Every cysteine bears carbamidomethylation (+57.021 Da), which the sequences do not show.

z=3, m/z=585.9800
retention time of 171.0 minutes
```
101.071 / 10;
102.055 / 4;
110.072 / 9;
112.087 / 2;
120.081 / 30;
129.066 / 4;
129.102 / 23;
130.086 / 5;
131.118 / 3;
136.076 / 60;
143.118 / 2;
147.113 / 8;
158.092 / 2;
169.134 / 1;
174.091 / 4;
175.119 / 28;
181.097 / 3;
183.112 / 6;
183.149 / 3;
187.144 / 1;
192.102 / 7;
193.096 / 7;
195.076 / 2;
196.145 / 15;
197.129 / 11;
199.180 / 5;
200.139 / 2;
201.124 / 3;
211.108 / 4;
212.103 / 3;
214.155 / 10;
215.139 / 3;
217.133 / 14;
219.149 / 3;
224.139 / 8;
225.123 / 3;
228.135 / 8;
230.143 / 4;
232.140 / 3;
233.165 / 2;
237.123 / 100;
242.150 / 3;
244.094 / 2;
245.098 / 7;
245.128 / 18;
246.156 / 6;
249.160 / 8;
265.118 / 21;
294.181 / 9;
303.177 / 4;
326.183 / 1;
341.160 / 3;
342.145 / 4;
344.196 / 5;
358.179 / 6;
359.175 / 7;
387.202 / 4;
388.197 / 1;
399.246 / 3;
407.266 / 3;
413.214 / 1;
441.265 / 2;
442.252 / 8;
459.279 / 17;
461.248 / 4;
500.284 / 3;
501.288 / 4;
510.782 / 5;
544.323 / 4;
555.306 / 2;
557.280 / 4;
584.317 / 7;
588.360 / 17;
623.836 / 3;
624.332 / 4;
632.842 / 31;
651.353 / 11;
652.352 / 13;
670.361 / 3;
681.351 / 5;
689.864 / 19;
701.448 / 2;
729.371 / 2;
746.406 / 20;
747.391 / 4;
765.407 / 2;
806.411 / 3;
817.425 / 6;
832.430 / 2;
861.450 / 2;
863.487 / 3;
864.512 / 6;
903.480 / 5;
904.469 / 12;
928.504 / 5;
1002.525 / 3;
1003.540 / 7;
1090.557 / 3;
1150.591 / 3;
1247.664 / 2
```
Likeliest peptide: TYINPFVSFIDQRR
Reliability: 50%
Also possible: TYINPFVSFLDQRR, 50%
Labelled peaks for the first candidate:
101.071 → immonium Q
112.087 → immonium R-NH3
120.081 → immonium F
136.076 → immonium Y
158.092 → y1-NH3
175.119 → y1
200.139 → int. IN-CO
212.103 → int. NP
217.133 → int. PF-CO
228.135 → int. IN
230.143 → y3++
237.123 → a2
244.094 → int. DQ
245.128 → int. PF
265.118 → b2
344.196 → y5++
441.265 → y3-H2O
442.252 → y3-NH3
459.279 → y3
461.248 → y7++
510.782 → y8++
557.280 → y4-NH3
584.317 → y9++
623.836 → y10-H2O++
624.332 → y10-NH3++
632.842 → y10++
670.361 → y5-NH3
681.351 → y11-NH3++
689.864 → y11++
746.406 → y12++
817.425 → b7-H2O
903.480 → y7-H2O
1003.540 → y8-NH3
1150.591 → y9-NH3

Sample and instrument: Source organism: Homo sapiens. Sample conditions: material: primary fibroblasts; treatment: interleukin 1-beta; extract: cytoplasmic fraction; method: Q Exactive, data-dependent, label-free. The digest was prepared with trypsin. Dissociation method: HCD.